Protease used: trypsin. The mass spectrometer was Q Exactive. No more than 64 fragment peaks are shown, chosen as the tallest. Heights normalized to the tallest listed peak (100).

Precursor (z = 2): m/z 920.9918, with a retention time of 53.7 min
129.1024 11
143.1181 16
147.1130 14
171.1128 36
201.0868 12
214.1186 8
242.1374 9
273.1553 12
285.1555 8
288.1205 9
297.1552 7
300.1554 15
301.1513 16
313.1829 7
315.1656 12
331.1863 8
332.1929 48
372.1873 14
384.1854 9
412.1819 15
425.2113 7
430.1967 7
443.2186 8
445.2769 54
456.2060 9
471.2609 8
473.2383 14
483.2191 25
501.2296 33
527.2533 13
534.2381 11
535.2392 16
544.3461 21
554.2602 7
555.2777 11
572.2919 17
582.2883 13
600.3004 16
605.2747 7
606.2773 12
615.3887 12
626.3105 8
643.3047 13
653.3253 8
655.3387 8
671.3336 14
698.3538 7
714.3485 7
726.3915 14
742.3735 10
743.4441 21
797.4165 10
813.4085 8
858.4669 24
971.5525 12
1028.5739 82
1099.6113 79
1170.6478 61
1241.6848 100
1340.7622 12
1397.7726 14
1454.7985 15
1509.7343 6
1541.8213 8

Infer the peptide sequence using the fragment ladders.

Converting the precursor at m/z 920.9918 (2+) to neutral mass gives 1839.969 Da.

y ladder, starting at 19.018 for water plus a proton, read from the C-terminus:
y1 147.1130: +128.0952 = K
y3 332.1929: +185.0799 = a gap (could be A + N, or G + Q, in either order)
y4 445.2769: +113.0840 = L/I
y5 544.3461: +99.0692 = V
y6 615.3887: +71.0426 = A
y7 743.4441: +128.0554 = Q
y8 858.4669: +115.0228 = D
y9 971.5525: +113.0856 = L/I
y10 1028.5739: +57.0214 = G
y11 1099.6113: +71.0374 = A
y12 1170.6478: +71.0365 = A
y13 1241.6848: +71.0370 = A
y14 1340.7622: +99.0774 = V
y15 1397.7726: +57.0104 = G
y16 1454.7985: +57.0259 = G
y17 1541.8213: +87.0228 = S
Step from the final y ion to the whole peptide (MH+): 299.16 = a gap (could be L/I + W, in either order)

From the N-terminus, the b series, with one proton (1.007) as its origin:
b2 171.1128: +170.1055 = a gap (could be A + V, or G + L/I, in either order)
b3 300.1554: +129.0426 = E
b 501.2296: +201.0742 = a gap (could be N + S, in either order)
b 600.3004: +99.0708 = V
b 671.3336: +71.0332 = A
b 742.3735: +71.0399 = A
b 813.4085: +71.0350 = A

What the steps support is <gap 170.1055>ESGGVAAAGLDQAVL<gap 185.0799>K; they leave the rest open. Any L could be I.

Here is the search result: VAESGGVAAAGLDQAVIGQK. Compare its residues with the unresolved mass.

VA weighs 170.106, for the gap of 170.1055.
GQ weighs 185.080, for the gap of 185.0799.
Whole peptide: calculated 1839.969 Da, measured 1839.969.

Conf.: secure, 99%
Peak annotations: {"y1": 147.1130, "y3": 332.1929, "y4": 445.2769, "y5": 544.3461, "y6": 615.3887, "y7": 743.4441, "y8": 858.4669, "y9": 971.5525, "y10": 1028.5739, "y11": 1099.6113, "y12": 1170.6478, "y13": 1241.6848, "y14": 1340.7622, "y15": 1397.7726, "y16": 1454.7985, "y17": 1541.8213, "b2": 171.1128, "b3": 300.1554, "b6": 501.2296, "b7": 600.3004, "b8": 671.3336, "b9": 742.3735, "b10": 813.4085, "y1-H2O": 129.1024, "y3-NH3": 315.1656, "b6-H2O": 483.2191, "b7-H2O": 582.2883, "b8-H2O": 653.3253, "a2": 143.1181, "a6": 473.2383, "int AE": 201.0868, "int GGV": 214.1186, "int GGVA": 285.1555, "int AES": 288.1205, "int SGGV": 301.1513}